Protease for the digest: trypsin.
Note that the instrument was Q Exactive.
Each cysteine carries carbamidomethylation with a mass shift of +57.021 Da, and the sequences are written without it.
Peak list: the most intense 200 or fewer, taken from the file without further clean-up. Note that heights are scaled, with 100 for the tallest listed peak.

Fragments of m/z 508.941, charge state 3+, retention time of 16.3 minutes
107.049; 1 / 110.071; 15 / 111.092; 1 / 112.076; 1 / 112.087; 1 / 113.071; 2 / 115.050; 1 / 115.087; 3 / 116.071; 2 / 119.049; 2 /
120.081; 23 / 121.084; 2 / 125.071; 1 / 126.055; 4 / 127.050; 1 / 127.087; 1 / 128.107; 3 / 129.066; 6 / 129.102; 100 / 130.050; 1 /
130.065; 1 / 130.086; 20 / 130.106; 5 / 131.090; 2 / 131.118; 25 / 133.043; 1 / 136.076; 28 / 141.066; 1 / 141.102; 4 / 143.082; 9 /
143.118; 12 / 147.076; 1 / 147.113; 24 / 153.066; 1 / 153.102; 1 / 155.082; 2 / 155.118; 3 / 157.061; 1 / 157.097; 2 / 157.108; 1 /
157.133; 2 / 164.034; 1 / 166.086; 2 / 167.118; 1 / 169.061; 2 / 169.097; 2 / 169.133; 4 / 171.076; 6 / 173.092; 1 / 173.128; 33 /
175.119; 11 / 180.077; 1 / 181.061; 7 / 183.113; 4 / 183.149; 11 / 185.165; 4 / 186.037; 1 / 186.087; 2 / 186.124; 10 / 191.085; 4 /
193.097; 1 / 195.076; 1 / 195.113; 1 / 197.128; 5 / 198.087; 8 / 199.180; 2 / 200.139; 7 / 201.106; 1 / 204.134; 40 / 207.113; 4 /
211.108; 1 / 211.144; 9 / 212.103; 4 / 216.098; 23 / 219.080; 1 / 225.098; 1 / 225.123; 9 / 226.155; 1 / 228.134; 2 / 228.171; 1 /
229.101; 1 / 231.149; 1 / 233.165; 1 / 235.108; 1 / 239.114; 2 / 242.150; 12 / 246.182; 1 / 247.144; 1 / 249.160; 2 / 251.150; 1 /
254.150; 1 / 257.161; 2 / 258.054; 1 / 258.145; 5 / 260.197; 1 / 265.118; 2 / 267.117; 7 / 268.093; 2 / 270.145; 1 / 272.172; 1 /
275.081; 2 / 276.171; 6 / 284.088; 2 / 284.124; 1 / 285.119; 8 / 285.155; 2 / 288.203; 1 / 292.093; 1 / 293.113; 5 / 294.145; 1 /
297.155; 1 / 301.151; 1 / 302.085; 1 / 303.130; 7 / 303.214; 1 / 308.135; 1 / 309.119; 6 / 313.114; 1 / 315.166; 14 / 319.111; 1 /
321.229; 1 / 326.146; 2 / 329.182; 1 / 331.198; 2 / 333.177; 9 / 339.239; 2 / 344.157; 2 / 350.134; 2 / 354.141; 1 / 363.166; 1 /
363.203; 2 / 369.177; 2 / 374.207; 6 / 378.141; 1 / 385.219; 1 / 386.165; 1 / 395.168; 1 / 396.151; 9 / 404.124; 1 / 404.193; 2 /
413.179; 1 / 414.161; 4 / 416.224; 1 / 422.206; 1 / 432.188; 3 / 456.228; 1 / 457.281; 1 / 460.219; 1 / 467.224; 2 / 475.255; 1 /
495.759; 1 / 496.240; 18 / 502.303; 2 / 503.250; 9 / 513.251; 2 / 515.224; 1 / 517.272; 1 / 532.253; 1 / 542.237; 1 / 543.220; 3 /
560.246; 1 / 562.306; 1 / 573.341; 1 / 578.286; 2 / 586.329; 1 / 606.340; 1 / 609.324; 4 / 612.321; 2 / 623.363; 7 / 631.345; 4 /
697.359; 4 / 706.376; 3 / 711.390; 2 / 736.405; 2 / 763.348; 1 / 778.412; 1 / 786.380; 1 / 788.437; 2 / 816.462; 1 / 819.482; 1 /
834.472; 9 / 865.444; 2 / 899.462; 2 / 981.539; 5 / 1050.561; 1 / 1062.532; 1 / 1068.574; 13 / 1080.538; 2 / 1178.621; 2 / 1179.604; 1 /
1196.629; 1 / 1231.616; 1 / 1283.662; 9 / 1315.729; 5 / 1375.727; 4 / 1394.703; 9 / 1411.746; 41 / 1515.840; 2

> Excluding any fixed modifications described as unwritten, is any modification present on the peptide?
No modifications to list.

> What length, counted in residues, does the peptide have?
13 amino acid residues.

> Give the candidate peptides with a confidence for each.
IQSQSFKPIYEGK, 0.99

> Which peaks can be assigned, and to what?
ion	m/z
y1	147.11
y2	204.13
y3	333.18
y4	496.24
y5	609.32
y6	706.38
y7	834.47
y8	981.54
y9	1068.57
y10	1196.63
y11	1283.66
b2	242.15
b3	329.18
y1-H2O	129.10
y1-NH3	130.09
y2-H2O	186.12
y3-H2O	315.17
y7-H2O	816.46
y9-H2O	1050.56
y10-H2O	1178.62
y10-NH3	1179.60
y12-NH3	1394.70
y12-H2O²⁺	697.36
b2-NH3	225.12
b8-NH3	899.46
SQS-H2O internal	285.12
SQS internal	303.13
QSQ-H2O internal	326.15
KPI internal	339.24
QSQ internal	344.16
YEG internal	350.13
QSF internal	363.17
SFK internal	363.20
PIY internal	374.21
KPIY internal	502.30
PIYE internal	503.25
Imm-F	120.08
Imm-Y	136.08
Imm-F M+1	121.08
y1-NH3 M+1	131.09

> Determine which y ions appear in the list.
y1, y2, y3, y4, y5, y6, y7, y8, y9, y10 and y11.

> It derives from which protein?
RNA helicase (PF3D7_0504400, Q8I457), residues 169 to 181.

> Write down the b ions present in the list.
b2 and b3.